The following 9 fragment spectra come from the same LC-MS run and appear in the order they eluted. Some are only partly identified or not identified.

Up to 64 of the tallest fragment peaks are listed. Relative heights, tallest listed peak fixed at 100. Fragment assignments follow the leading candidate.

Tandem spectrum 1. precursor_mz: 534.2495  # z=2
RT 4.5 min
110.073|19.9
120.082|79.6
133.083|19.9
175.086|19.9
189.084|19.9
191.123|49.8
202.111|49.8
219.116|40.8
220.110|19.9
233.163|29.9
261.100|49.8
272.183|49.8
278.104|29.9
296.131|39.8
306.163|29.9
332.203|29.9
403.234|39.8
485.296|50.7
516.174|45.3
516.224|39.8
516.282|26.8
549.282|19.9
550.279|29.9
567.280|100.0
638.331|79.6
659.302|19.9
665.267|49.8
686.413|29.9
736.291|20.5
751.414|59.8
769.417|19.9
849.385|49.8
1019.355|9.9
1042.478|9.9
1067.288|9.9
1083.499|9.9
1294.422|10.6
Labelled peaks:
mz,ion
120.08,imm(F)
219.12,b2
332.20,b3
403.23,b4
567.28,y5-H3PO4
638.33,y6-H3PO4
665.27,y5
736.29,y6
751.41,y7-H3PO4
849.39,y7
Rank 1: AFLAPES(+79.97)PR (90%)
Chemical formula: C45H71N12O16P | Theoretical neutral mass: 1066.4849 Da | Mass error: -0.4 ppm | Intensity explained: 42% | Neutral mass: 1066.484 Da

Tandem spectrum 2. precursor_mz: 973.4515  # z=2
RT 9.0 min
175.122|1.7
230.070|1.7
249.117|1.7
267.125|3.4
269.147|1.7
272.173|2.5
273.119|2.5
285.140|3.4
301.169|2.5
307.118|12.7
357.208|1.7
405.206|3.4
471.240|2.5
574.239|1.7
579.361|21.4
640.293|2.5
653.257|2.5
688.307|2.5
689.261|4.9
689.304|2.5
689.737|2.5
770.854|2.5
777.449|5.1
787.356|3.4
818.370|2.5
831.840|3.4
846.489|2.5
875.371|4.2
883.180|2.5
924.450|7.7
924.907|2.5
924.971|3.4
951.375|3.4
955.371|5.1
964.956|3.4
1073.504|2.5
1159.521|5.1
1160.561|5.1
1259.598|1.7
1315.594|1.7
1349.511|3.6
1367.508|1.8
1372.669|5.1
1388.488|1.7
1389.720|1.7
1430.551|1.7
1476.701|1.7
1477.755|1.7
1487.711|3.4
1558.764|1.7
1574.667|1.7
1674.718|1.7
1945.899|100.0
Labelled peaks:
mz,ion
175.12,y1
272.17,y2
273.12,int(SNA)
574.24,b6
579.36,y5
777.45,y7
787.36,b9
846.49,y8-H3PO4
924.45,precursor-H3PO4²⁺
964.96,precursor-NH3²⁺
1349.51,b15-H2O
1372.67,y14
1389.72,y15-H3PO4
1487.71,y15
1674.72,b18
1945.90,precursor
Rank 1: VSNASDGGVSGAS(+79.97)PTPPLPR (80%); other (20%)
Neutral mass: 1944.888 Da

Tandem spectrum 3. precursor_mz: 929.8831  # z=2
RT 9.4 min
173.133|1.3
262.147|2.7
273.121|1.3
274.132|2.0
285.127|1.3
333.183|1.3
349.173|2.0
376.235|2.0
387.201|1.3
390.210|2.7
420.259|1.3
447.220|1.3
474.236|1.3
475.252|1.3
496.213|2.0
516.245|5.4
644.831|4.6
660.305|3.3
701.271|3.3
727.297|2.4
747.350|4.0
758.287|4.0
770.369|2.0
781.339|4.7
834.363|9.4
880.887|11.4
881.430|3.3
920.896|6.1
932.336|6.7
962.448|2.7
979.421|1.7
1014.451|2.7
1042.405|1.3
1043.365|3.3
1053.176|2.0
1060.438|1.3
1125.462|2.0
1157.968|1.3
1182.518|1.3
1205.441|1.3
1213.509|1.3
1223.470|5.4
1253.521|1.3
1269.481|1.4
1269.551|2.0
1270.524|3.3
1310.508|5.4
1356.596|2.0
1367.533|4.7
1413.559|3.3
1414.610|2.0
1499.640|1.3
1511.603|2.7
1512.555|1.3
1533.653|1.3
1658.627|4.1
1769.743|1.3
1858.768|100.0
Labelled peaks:
mz,ion
262.15,y2
333.18,y3
387.20,b4-H2O
390.21,y4
474.24,b5-H2O
516.25,y6-H3PO4
660.31,y8-H3PO4
701.27,y7
747.35,y9-H3PO4
758.29,y8
781.34,b8-H2O
834.36,y10-H3PO4
880.89,precursor-H3PO4²⁺
920.90,precursor-H2O²⁺
932.34,y10
962.45,y11-H3PO4
1014.45,b10
1042.41,y11-H2O
1043.37,y11-NH3
1205.44,y12-H2O
1223.47,y12
1269.55,y14-H3PO4
1310.51,y13
1356.60,y15-H3PO4
1367.53,y14
1499.64,b17-H3PO4
1511.60,y16
1658.63,y17
1858.77,precursor
Rank 1: SIFGSGSYQSSGSGS(+79.97)GASR (80%); SIFGSGSYQSSGS(+79.97)GSGASR (15%)
Neutral mass: 1857.752 Da

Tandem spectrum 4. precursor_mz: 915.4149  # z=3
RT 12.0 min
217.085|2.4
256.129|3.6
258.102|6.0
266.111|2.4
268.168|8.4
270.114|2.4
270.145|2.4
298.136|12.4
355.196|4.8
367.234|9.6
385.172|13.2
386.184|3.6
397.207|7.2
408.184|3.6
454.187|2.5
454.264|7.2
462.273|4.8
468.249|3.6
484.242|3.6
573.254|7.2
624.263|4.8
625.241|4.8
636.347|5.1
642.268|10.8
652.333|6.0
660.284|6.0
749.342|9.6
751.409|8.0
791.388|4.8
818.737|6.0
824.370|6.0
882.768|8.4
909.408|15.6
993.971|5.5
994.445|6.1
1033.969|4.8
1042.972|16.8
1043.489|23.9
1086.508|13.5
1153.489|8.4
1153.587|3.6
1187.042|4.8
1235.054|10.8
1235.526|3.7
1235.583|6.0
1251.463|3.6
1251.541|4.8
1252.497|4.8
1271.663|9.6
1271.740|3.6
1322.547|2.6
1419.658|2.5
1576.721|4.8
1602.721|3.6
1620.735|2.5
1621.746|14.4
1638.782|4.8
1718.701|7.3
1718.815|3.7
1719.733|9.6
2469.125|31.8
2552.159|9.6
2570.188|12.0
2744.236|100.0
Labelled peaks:
mz,ion
256.13,int(SPA)
268.17,int(PAV)
270.15,int(TPA)
355.20,int(SPAV)
367.23,int(PAVV)
385.17,int(PAES)
397.21,int(PVAE)
468.25,int(PVAEA)
573.25,b6
642.27,b7-H2O
660.28,b7
749.34,y7
882.77,precursor-H3PO4³⁺
909.41,y17²⁺
994.45,y19²⁺
1033.97,y20-H2O²⁺
1042.97,y20²⁺
1086.51,y21²⁺
1235.05,y24²⁺
1322.55,y12
1620.74,y16-H3PO4
1718.70,y16
2469.13,y24
2552.16,y25-H2O
2570.19,y25
2744.24,precursor
Rank 1: SSTPAESPAVVPVAEAPSHT(+79.97)PTSDSDK (50%); SSTPAESPAVVPVAEAPS(+79.97)HTPTSDSDK (35%); other (15%)
Neutral mass: 2743.223 Da

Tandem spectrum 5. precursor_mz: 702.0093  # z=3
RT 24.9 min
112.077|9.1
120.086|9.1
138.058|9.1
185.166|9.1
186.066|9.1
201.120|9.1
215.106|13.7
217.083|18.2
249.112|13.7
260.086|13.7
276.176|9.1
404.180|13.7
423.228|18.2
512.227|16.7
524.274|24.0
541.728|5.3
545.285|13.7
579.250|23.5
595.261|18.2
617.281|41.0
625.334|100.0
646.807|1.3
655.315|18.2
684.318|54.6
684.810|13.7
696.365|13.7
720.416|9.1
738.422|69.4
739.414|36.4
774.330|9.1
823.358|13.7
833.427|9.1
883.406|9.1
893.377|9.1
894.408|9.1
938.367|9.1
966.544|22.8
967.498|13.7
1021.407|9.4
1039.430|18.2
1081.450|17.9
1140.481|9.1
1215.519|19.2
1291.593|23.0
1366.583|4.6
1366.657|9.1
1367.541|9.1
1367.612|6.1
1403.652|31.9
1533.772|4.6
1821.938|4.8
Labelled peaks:
mz,ion
217.08,b2
423.23,y3
524.27,y4
625.33,y5
720.42,y6-H2O
738.42,y6
966.54,y8
1021.41,b9-H2O
1039.43,b9
1366.58,b12
Rank 1: DTVSQTDYEVDLITTFTR (90%)
Chemical formula: C91H142N22O35 | Theoretical neutral mass: 2103.0008 Da | Mass error: +2.5 ppm | Intensity explained: 33% | Neutral mass: 2103.006 Da

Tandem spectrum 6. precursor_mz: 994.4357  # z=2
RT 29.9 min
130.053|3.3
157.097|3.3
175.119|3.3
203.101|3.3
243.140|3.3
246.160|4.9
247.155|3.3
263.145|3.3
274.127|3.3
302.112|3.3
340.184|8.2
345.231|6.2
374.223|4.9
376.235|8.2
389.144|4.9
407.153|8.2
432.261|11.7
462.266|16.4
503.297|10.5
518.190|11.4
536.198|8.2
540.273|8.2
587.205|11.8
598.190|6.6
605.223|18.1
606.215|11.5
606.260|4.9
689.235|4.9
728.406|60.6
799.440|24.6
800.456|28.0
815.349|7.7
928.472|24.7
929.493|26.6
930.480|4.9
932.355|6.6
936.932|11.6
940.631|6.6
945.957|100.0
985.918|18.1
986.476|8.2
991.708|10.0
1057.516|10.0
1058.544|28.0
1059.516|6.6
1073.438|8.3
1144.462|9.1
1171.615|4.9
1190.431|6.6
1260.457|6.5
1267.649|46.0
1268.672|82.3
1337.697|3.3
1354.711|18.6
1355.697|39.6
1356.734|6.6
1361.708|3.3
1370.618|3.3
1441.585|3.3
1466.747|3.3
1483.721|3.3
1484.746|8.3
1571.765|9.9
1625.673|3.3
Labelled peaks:
mz,ion
175.12,y1
246.16,y2
340.18,int(PLE)
407.15,b4-H3PO4
432.26,y4
503.30,y5
536.20,b5-H3PO4
728.41,y7
799.44,y8
928.47,y9
985.92,precursor-NH3²⁺
1057.52,y10
1260.46,b11
1267.65,y12
1354.71,y13
1483.72,y14
Rank 1: S(+79.97)SYSESPLEEAPQASVAR (55%); SSYS(+79.97)ESPLEEAPQASVAR (30%); SS(+79.97)YSESPLEEAPQASVAR (10%)
Neutral mass: 1986.857 Da

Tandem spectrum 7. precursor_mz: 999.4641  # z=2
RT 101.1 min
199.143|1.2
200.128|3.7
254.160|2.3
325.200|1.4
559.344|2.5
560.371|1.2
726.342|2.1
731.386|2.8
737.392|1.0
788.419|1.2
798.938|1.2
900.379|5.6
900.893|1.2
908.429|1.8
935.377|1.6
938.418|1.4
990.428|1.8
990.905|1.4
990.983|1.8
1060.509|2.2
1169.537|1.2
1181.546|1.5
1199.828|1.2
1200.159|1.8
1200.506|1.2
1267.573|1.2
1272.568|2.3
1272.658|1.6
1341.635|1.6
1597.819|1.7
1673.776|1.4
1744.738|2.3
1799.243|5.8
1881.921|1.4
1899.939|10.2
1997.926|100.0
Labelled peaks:
mz,ion
254.16,b2
325.20,b3
559.34,y5
726.34,y6
731.39,b7
938.42,y8
1060.51,b10
1272.57,b12
1744.74,y16
1997.93,precursor
Rank 1: RPAPPPDAEEPDS(+79.97)PTTIK (90%)
Chemical formula: C83H133N22O33P | Theoretical neutral mass: 1996.9143 Da | Mass error: -0.3 ppm | Intensity explained: 68% | Neutral mass: 1996.914 Da

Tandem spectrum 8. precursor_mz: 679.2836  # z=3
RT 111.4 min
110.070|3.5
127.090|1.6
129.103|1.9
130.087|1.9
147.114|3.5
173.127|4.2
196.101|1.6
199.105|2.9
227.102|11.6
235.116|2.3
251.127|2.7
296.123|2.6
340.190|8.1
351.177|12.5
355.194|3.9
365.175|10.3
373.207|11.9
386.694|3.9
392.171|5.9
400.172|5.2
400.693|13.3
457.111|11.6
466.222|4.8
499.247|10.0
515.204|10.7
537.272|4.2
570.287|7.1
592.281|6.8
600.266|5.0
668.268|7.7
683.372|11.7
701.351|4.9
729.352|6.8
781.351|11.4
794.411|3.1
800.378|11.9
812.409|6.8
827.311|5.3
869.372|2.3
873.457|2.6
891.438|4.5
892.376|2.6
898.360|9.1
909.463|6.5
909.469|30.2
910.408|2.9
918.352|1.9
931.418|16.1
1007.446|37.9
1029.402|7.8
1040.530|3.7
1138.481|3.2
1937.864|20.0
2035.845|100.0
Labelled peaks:
mz,ion
110.07,imm(H)
129.10,y1-H2O
130.09,y1-NH3
147.11,y1
173.13,a2
227.10,int(PE)
340.19,int(PEL)
355.19,y3-H2O
365.18,b7-H3PO4²⁺
373.21,y3
400.69,b8-H3PO4²⁺
466.22,b9-H3PO4²⁺
499.25,y5-H3PO4
515.20,b9²⁺
570.29,y6-H3PO4
592.28,b6-H3PO4
668.27,y6
683.37,y7-H3PO4
729.35,b7-H3PO4
781.35,y7
800.38,b8-H3PO4
812.41,y8-H3PO4
827.31,b7
869.37,y16-H3PO4²⁺
892.38,y8-H2O
898.36,b8
909.47,y9-H3PO4
910.41,y8
918.35,y16²⁺
931.42,b9-H3PO4
1007.45,y9
1029.40,b9
1138.48,y10
2035.85,precursor
Rank 1: TVS(+79.97)HGQHAMPELAGS(+79.97)PEK (98%)
Chemical formula: C79H128N24O33P2S | Theoretical neutral mass: 2034.8272 Da | Mass error: +0.9 ppm | Intensity explained: 78% | Neutral mass: 2034.829 Da

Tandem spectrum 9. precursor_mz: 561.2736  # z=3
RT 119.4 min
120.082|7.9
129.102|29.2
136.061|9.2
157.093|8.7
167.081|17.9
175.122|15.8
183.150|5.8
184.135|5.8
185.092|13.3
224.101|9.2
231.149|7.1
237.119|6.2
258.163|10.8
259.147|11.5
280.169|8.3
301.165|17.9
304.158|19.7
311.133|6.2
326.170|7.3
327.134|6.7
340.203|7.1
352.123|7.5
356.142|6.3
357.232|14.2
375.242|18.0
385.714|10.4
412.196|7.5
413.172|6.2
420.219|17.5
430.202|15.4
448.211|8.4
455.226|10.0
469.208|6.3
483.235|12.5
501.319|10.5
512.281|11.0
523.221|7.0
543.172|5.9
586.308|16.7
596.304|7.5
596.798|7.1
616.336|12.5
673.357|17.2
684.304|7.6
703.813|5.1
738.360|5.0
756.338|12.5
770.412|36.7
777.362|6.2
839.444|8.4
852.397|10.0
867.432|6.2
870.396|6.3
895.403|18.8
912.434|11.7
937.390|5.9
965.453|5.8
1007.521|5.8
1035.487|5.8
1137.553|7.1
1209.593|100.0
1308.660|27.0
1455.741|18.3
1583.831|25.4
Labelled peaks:
mz,ion
120.08,imm(F)
175.12,y1
258.16,b2-H2O
259.15,b2-NH3
280.17,b5²⁺
304.16,y2
327.13,int(PND)
357.23,b3-H2O
375.24,b3
430.20,y4-H3PO4
483.24,int(PNDR)
586.31,y5-H3PO4
703.81,y12²⁺
777.36,y13²⁺
912.43,y8-H3PO4
1209.59,y11-H3PO4
1308.66,y12-H3PO4
1455.74,y13-H3PO4
Rank 1: KFVPSLPNDRGS(+79.97)ER (95%)
Chemical formula: C69H113N22O25P | Theoretical neutral mass: 1680.7985 Da | Mass error: +0.3 ppm | Intensity explained: 41% | Neutral mass: 1680.799 Da

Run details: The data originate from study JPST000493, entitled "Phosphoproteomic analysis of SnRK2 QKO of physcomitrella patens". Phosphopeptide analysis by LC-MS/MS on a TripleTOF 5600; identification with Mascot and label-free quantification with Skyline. Recorded for this sample: organism: Physcomitrella patens. Enzyme used for proteolysis: trypsin. Which instrument? TripleTOF 5600.